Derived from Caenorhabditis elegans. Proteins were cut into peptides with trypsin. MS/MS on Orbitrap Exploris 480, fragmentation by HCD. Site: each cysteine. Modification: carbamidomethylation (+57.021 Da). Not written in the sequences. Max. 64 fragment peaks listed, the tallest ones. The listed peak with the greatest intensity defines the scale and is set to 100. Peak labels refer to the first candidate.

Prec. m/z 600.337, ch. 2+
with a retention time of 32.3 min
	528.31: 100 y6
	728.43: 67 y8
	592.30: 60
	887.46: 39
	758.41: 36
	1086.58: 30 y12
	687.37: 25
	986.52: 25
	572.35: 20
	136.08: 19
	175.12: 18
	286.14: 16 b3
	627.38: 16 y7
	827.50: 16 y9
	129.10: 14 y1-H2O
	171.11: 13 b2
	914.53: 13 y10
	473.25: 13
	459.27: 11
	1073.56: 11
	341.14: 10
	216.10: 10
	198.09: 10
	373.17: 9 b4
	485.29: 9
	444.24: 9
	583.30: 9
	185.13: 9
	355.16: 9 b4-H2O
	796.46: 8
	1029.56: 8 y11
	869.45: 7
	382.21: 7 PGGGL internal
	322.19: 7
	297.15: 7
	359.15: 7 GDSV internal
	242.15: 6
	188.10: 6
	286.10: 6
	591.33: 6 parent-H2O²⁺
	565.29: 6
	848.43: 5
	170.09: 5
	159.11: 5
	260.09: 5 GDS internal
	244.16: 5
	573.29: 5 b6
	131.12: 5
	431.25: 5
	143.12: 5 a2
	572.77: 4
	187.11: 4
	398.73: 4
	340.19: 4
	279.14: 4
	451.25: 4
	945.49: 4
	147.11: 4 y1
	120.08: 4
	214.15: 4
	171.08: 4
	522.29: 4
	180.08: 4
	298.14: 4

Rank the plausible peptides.
  IGDSVTVPGGGLK: very high

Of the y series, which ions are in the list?
y1, y6, y7, y8, y9, y10, y11 and y12.

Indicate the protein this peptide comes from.
Cullin-3 (cul-3, Q17391), residues 305 to 317.

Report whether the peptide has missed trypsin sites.
There are none.